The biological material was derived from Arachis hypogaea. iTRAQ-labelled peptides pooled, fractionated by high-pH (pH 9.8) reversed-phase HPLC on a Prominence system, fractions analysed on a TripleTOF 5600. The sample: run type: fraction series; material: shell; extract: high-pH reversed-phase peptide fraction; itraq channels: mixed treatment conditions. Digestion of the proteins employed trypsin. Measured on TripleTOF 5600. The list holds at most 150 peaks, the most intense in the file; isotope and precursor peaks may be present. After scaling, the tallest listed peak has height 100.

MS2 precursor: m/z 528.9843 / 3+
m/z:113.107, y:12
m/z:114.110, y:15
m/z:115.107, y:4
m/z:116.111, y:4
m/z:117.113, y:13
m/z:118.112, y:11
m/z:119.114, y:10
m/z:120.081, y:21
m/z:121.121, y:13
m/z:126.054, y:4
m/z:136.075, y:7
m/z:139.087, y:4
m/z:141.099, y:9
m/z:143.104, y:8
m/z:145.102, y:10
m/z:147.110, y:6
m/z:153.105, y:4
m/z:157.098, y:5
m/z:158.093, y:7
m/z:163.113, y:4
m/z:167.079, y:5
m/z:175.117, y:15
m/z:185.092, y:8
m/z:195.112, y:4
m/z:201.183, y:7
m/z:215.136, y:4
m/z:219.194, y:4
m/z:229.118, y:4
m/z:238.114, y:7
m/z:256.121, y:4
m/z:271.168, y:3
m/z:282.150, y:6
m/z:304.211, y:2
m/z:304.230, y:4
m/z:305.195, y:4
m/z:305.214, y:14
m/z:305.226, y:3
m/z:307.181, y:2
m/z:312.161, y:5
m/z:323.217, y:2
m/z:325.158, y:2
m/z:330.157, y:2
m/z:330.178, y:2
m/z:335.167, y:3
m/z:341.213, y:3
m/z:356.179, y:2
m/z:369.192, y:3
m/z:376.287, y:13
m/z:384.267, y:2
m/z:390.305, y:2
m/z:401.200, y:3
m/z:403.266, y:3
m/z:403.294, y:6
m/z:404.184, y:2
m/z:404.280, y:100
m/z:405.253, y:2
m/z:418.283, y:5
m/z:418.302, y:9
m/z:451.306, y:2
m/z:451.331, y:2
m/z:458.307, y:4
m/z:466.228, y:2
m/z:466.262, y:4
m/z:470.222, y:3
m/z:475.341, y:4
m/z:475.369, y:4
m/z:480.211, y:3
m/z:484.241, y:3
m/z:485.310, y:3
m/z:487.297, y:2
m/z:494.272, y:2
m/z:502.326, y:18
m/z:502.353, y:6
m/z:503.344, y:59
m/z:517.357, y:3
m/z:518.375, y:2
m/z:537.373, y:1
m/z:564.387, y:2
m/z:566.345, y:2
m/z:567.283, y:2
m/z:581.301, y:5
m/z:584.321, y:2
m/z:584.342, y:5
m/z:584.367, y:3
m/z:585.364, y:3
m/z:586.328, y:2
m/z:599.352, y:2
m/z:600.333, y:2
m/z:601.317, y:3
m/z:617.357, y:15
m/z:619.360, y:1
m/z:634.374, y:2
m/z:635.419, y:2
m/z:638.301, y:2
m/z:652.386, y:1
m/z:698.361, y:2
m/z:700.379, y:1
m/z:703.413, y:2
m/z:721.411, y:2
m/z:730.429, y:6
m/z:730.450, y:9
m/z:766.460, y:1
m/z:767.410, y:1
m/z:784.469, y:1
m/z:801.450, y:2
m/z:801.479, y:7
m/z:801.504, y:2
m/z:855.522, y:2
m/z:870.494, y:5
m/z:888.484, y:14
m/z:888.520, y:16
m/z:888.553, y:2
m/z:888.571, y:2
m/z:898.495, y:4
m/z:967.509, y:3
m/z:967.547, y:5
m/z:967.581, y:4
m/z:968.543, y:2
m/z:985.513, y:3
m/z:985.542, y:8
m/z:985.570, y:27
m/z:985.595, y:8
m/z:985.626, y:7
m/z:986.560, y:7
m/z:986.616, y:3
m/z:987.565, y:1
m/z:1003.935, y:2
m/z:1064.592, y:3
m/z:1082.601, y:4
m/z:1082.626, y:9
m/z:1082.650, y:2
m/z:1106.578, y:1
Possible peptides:
1. [+304.2054]-VVPPSALDTLLR, 99%
Calculated monoisotopic mass: 1583.9553 Da; Cleavages seen: 9 of 11; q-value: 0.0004; Measured neutral mass: 1583.931 Da; Order not fixed by the main ion series: T9-L11
Peak assignments:
113.107	reporter ion
114.110	reporter ion
115.107	reporter ion
116.111	reporter ion
117.113	reporter ion
118.112	reporter ion
119.114	reporter ion
121.121	reporter ion
157.098	internal PS-CO
158.093	y1-NH3
167.079	internal PS-H2O
175.117	y1
185.092	internal PS
195.112	internal PP
215.136	internal TL
229.118	internal LD
271.168	y2-NH3
305.214	whole tag
376.287	a1
384.267	y3-NH3
401.200	internal ALDT
404.280	b1
466.262	internal PPSAL
475.341	a2
484.241	internal PSALD
485.310	y4-NH3
502.326	y4
503.344	b2
599.352	y5-H2O
600.333	y5-NH3
617.357	y5
730.450	y6
766.460	b5-H2O
784.469	b5
801.479	y7
855.522	b6
870.494	y8-H2O
888.520	y8
967.547	y9-H2O
968.543	y9-H2O M+1
985.570	y9
986.560	y9 M+1
987.565	y9 M+2
1064.592	y10-H2O
1082.626	y10